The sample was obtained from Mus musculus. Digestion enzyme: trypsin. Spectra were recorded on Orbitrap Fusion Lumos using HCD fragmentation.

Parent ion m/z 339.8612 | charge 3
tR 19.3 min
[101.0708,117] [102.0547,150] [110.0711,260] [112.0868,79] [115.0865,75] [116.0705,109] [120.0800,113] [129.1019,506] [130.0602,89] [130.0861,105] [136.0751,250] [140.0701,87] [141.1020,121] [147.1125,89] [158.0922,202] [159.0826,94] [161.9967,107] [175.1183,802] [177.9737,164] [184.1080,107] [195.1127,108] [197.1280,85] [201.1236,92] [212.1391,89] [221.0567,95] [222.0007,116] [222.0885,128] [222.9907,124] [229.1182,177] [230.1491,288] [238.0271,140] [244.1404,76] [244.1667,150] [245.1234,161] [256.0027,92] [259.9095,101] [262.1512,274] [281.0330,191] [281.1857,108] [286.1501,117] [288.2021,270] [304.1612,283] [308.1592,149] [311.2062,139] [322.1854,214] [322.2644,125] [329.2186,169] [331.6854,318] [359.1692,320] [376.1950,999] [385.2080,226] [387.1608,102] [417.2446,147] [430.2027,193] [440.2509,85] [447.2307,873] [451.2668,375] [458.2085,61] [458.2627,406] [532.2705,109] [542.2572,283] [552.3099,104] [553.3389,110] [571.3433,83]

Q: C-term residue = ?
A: Arginine, written R.

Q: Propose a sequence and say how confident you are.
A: TKVEIANSR (99%)

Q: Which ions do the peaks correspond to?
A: 376.1950 [y3], 447.2307 [y4], 175.1183 [y1], 458.2627 [b4], 359.1692 [y3-NH3], 230.1491 [b2], 262.1512 [y2], 158.0922 [y1-NH3], 430.2027 [y4-NH3], 229.1182 [internal VE], 329.2186 [b3], 245.1234 [y2-NH3], 102.0547 [immonium E], 311.2062 [b3-H2O], 553.3389 [b5-H2O], 201.1236 [internal VE-CO], 212.1391 [b2-H2O], 440.2509 [b4-H2O], 571.3433 [b5], 112.0868 [immonium R-NH3], 244.1404 [y2-H2O]

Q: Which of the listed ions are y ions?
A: y1, y2, y3 and y4.